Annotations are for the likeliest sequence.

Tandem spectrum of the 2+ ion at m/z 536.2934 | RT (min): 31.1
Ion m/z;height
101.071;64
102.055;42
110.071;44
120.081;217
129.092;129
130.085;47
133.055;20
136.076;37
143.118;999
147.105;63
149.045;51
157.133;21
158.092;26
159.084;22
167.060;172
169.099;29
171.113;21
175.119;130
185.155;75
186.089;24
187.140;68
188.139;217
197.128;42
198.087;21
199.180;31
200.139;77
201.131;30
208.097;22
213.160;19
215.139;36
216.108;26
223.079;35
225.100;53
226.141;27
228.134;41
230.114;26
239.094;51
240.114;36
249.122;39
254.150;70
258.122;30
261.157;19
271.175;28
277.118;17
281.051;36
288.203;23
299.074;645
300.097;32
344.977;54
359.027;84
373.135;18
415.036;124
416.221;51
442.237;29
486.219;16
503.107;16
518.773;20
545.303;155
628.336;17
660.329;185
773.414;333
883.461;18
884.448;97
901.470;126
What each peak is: 101.07 -> imm Q | 102.06 -> imm E | 143.12 -> a1 | 158.09 -> y1-17 | 171.11 -> b1 | 175.12 -> y1 | 271.18 -> a2 | 288.20 -> y2 | 373.14 -> DEQ internal | 442.24 -> y7-18^2+ | 486.22 -> QIDE internal | 545.30 -> y4 | 660.33 -> y5 | 773.41 -> y6 | 883.46 -> y7-18 | 884.45 -> y7-17 | 901.47 -> y7
Proposed sequence: [+57.0215]-LQIDEQLR
Certainty: 90%
Formula: C45H78N14O16
Theoretical neutral mass: 1070.5720 Da
Intensity explained: 43%
Backbone bonds with an ion: 6 of 7
Stretches of unproven order: E5-Q6

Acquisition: Source organism: Homo sapiens. The sample: strain: U2OS; material: cells; genotype: stable expression of 3xFlag-tagged C3orf33; treatment: anti-Flag affinity purification; medium: DMEM high glucose with 10% FBS; extract: anti-Flag bead eluate (3xFlag peptide competition). enzyme=trypsin. The instrument was Q Exactive.